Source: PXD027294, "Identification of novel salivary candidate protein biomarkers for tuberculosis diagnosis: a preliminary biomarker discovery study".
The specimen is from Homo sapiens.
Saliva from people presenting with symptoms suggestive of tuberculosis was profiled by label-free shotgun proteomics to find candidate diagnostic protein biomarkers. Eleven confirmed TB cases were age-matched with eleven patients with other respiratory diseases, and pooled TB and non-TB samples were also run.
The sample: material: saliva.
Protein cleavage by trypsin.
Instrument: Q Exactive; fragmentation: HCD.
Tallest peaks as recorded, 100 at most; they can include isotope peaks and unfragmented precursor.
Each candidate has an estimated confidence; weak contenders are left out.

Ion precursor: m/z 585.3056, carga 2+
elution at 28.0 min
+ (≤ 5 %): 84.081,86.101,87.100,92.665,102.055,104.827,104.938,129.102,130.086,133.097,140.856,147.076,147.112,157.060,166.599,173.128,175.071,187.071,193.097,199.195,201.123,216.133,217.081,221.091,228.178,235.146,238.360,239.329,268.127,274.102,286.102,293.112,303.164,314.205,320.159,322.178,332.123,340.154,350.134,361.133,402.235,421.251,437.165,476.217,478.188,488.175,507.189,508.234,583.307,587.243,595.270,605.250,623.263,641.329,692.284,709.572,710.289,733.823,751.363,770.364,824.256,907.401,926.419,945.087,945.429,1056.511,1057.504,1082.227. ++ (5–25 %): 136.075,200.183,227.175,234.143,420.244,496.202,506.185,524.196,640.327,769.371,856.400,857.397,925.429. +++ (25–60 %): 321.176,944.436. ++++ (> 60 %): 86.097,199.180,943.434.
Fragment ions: 147.112 [y1 +K] | 234.143 [y2 +S] | 321.176 [y3 +S] | 420.244 [y4 +V] | 583.307 [y5 +Y] | 640.327 [y6 +G] | 769.371 [y7 +E] | 856.400 [y8 +S] | 943.434 [y9 +S] | 1056.511 [y10 +I] | 227.175 [b2 +LI] | 314.205 [b3 +S] | 129.102 [y1-H2O] | 130.086 [y1-NH3] | 216.133 [y2-H2O] | 303.164 [y3-H2O] | 402.235 [y4-H2O] | 751.363 [y7-H2O] | 925.429 [y9-H2O] | 199.180 [a2] | 147.076 [SS-CO internal] | 157.060 [SS-H2O internal] | 173.128 [IS-CO internal] | 175.071 [SS internal] | 187.071 [EG internal] | 193.097 [GY-CO internal] | 201.123 [IS internal] | 217.081 [SE internal] | 221.091 [GY internal] | 274.102 [SEG internal] | 320.159 [GYV internal] | 332.123 [EGY-H2O internal] | 350.134 [EGY internal] | 361.133 [SSEG internal] | 437.165 [SEGY internal] | 84.081 [immonium K-NH3] | 86.097 [immonium L/I] | 102.055 [immonium E] | 136.075 [immonium Y] | 87.100 [immonium L/I isotope] | 200.183 [a2 isotope] | 228.178 [b2 isotope] | 235.146 [y2 isotope] | 322.178 [y3 isotope] | 421.251 [y4 isotope] | 641.329 [y6 isotope] | 857.397 [y8 isotope] | 944.436 [y9 isotope]
Rank 1: LISSEGYVSSK, probability 0.99
Modifications: none; Formula: C51H84N12O19; Calculated monoisotopic mass: 1168.5976 Da; Precursor error: -0.8 ppm; Matched intensity: 85%; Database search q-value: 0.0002; Protein: Polymeric immunoglobulin receptor (PIGR, P01833); Position in protein: 67-77; Organism: Homo sapiens; Observed mass: 1168.597 Da; Cleavage: one end was not made by the enzyme